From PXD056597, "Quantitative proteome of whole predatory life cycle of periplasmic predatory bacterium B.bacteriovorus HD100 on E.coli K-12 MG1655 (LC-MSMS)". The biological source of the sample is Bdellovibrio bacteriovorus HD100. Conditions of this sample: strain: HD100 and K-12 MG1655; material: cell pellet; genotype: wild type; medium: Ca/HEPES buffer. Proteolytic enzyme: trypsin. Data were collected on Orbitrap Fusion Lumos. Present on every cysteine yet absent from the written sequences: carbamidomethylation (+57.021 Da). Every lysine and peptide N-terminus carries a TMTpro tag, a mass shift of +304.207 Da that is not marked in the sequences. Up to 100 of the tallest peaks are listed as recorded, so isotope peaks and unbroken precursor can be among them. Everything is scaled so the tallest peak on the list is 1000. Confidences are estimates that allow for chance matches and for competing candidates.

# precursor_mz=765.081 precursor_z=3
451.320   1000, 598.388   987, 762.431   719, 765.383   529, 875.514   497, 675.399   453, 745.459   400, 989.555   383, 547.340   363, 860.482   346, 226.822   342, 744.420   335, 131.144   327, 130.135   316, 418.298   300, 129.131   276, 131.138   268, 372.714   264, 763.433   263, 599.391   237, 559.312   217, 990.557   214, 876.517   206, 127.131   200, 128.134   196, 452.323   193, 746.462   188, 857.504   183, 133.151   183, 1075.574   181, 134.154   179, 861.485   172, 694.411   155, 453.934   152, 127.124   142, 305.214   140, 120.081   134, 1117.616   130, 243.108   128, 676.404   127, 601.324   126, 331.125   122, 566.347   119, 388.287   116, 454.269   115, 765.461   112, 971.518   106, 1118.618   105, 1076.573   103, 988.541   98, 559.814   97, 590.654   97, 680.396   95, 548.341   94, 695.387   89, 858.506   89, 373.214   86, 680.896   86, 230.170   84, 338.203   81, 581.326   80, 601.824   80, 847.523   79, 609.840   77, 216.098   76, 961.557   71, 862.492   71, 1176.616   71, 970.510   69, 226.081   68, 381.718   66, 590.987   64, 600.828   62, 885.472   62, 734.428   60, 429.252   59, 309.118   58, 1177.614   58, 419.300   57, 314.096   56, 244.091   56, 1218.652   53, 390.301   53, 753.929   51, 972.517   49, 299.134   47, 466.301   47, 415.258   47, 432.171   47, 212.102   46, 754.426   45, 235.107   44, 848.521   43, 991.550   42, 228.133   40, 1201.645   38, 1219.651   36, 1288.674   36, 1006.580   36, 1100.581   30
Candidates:
1. LEQSLNQTSQDFFK, probability 0.99
Modifications: only the fixed ones
Molecular formula: C90[13C]14H163N21[15N]4O32
Share of listed intensity explained: 73%
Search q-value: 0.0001
Organism: Bdellovibrio bacteriovorus
Stretches of unproven order: none
Labelled peaks: 451.320 is y1 | 598.388 is y2 | 762.431 is b4 | 875.514 is b5 | 675.399 is b3 | 745.459 is y3 | 989.555 is b6 | 547.340 is b2 | 860.482 is y4 | 744.420 is b4-18 | 131.144 is reporter ion | 130.135 is reporter ion | 418.298 is b1 | 129.131 is reporter ion | 131.138 is reporter ion | 763.433 is b4 isotope | 599.391 is y2 isotope | 990.557 is b6 isotope | 876.517 is b5 isotope | 127.131 is reporter ion | 128.134 is reporter ion | 452.323 is y1 isotope | 746.462 is y3 isotope | 857.504 is b5-18 | 133.151 is reporter ion | 1075.574 is y6 | 134.154 is reporter ion | 861.485 is y4 isotope | 127.124 is reporter ion | 305.214 is tag ion | 120.081 is imm F | 1117.616 is b7 | 243.108 is int(NQ) | 676.404 is b3 isotope | 331.125 is int(SQD) | 971.518 is y5-17 | 1118.618 is b7 isotope | 1076.573 is y6 isotope | 988.541 is y5 | 548.341 is b2 isotope | 858.506 is b5-18 isotope | 847.523 is a5 | 216.098 is int(QS) | 961.557 is a6 | 862.492 is y4 2nd isotope | 1176.616 is y7 | 1177.614 is y7 isotope | 419.300 is b1 isotope | 244.091 is int(QD) | 390.301 is a1 | 972.517 is y5-17 isotope | 432.171 is int(TSQD) | 848.521 is a5 isotope | 228.133 is int(LN) | 1201.645 is b8-17 | 1288.674 is b9-17 | 1100.581 is b7-17